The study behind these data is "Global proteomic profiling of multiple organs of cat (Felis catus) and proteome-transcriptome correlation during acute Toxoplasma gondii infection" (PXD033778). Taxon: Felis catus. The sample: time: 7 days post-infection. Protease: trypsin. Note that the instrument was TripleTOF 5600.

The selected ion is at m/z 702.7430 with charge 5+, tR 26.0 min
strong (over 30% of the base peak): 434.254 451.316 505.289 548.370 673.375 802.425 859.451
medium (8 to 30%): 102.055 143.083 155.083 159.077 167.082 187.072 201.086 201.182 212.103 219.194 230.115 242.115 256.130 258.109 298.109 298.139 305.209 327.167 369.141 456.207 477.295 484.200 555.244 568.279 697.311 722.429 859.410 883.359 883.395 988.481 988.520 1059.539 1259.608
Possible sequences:
  [+304.2054]-EAPAEGEAAEPGSPSAAEGEAASAASSTSSPK[+304.2054] | 0.90
Chemical formula: C131[13C]14H233N39[15N]2O59 | Calculated mass: 3508.6903 Da | Share of listed intensity explained: 83% | Bonds covered: 11 of 31 | Source protein: Myristoylated alanine-rich C-kinase substrate (MARCKS, A0ABI7XDR7) | Protein's organism: Felis catus | Measured neutral mass: 3508.679 Da
Ion assignments:
| m/z | ion |
|---|---|
| 505.29 | b2 |
| 548.37 | y2 |
| 434.25 | b1 |
| 802.43 | b5 |
| 673.38 | b4 |
| 859.45 | b6 |
| 451.32 | y1 |
| 988.48 | b7 |
| 187.07 | EG internal |
| 258.11 | AEG internal |
| 159.08 | SA internal |
| 212.10 | SAA-H2O internal |
| 242.12 | PGS internal |
| 298.14 | PAE internal |
| 201.09 | AE internal |
| 484.20 | PAEGE internal |
| 456.21 | PSAAE internal |
| 1259.61 | b10 |
| 102.06 | immonium E |
| 327.17 | PSAA internal |
| 256.13 | PSA internal |
| 143.08 | AA internal |
| 722.43 | y4 |
| 305.21 | intact tag |
| 230.12 | SAA internal |
| 1059.54 | b8 |
| 477.30 | a2 |